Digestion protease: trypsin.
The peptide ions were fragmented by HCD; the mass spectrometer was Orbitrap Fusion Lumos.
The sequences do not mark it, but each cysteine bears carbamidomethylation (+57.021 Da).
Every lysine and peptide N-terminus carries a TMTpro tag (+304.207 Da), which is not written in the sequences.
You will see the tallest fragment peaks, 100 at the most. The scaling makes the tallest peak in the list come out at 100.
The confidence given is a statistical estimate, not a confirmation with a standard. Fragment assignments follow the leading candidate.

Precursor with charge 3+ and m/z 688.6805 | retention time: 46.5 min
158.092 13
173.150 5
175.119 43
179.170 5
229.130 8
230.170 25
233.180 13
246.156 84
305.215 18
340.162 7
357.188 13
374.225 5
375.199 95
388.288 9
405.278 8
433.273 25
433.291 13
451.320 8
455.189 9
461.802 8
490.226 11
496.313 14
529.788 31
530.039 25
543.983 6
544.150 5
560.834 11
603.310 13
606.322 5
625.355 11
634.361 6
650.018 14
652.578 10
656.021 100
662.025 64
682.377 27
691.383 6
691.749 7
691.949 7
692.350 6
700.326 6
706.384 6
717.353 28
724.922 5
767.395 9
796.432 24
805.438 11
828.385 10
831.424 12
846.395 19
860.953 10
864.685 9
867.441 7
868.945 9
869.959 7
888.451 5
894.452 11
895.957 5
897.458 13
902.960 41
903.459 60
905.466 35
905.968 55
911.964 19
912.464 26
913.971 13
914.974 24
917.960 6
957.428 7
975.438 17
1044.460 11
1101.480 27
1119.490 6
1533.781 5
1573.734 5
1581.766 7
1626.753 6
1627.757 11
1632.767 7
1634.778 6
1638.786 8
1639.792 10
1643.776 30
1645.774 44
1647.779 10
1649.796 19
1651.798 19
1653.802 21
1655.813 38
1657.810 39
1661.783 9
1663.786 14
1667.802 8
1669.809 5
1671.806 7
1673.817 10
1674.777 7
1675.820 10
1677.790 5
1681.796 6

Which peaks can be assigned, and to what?
175.119 y1 +R; 246.156 y2 +A; 375.199 y3 +E; 490.226 y4 +D; 603.310 y5 +L; 717.353 y6 +N; 846.395 y7 +E; 975.438 y8 +E; 433.273 b1 +Q; 433.291 b2++ +K; 461.802 b3++ +G; 158.092 y1-NH3; 229.130 y2-NH3; 357.188 y3-H2O; 700.326 y6-NH3; 828.385 y7-H2O; 957.428 y8-H2O; 1044.460 y9-H3PO4; 1101.480 y10-H3PO4; 1533.781 y11-H3PO4; 767.395 y11-H3PO4++; 496.313 b4-H3PO4++; 560.834 b5-H3PO4++; 625.355 b6-H3PO4++; 682.377 b7-H3PO4++; 796.432 b9-H3PO4++; 860.953 b10-H3PO4++; 405.278 a1; 656.021 prec-H3PO4+++; 305.215 intact tag

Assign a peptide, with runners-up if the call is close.
* QKGS(ph)EENLDEAR	0.99

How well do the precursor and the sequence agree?
The calculated m/z equals 688.6800; accordingly, the error equals +0.7 ppm.

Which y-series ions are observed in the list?
y1, y2, y3, y4, y5, y6, y7 and y8.